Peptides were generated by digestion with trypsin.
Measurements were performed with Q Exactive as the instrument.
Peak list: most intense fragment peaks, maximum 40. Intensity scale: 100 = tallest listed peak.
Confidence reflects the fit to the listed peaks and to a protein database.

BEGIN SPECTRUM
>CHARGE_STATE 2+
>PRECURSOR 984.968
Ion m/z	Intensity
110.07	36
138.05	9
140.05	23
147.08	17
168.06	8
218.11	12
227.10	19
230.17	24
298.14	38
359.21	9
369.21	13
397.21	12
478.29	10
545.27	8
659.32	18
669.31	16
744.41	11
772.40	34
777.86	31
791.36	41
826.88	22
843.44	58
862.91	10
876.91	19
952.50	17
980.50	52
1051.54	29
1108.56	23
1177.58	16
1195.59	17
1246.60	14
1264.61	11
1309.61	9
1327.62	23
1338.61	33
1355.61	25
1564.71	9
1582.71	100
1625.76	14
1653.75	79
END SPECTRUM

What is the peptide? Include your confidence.
(tmt)-EGENLAHAGSC(cam)PEAVAQ
How sure: 99%

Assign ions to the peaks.
b6 at 843.44; b7 at 980.50; b13++ at 791.36; internal PEA at 298.14; Imm-H at 110.07; b5 at 772.40; b8 at 1051.54; b11 at 1355.61; intact tag at 230.17; b9 at 1108.56; a11 at 1327.62; b14++ at 826.88; internal PE at 227.10; b4 at 659.32; a7 at 952.50; b10 at 1195.59; y1 at 147.08; b10-H2O at 1177.58; b11-H2O++ at 669.31; y2 at 218.11; internal PEAV at 397.21; a5 at 744.41; b1 at 359.21; b3 at 545.27

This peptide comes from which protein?
SCP domain-containing protein (NEMVEDRAFT_v1g243143, A7S659), residues 86 to 102.